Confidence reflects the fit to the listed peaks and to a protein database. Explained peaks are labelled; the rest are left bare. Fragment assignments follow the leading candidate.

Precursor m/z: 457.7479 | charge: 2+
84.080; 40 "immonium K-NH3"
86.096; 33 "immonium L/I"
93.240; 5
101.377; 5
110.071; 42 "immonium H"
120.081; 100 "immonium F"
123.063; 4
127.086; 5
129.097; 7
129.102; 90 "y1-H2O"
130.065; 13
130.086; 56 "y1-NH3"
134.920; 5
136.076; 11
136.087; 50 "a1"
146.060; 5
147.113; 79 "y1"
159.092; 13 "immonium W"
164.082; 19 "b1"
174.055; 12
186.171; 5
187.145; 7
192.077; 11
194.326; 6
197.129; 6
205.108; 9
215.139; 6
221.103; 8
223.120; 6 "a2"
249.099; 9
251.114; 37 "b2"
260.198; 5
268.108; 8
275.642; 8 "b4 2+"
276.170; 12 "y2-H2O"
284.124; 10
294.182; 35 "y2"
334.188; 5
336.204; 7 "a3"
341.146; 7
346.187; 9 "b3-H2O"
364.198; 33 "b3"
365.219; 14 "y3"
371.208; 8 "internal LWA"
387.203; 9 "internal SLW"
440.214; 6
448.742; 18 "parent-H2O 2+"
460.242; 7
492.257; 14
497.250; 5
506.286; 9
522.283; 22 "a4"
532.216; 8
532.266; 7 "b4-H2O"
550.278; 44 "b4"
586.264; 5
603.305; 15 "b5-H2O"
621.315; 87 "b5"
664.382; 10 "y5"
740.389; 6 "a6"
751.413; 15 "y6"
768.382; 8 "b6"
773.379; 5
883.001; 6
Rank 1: [+26.0157]-HSLWAFK
Certainty: 0.80
Precursor neutral mass: 913.481 Da

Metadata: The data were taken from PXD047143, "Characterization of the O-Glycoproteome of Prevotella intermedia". Sample source (organism): Prevotella intermedia ATCC 25611 = DSM 20706. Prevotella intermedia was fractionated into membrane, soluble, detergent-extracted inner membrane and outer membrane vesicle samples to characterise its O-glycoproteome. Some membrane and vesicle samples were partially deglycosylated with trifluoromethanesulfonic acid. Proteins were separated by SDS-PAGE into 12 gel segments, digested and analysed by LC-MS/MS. Experimental condition: strain: ATCC 25611. Cleaved with trypsin. The experiment used Orbitrap Fusion Lumos as its mass spectrometer.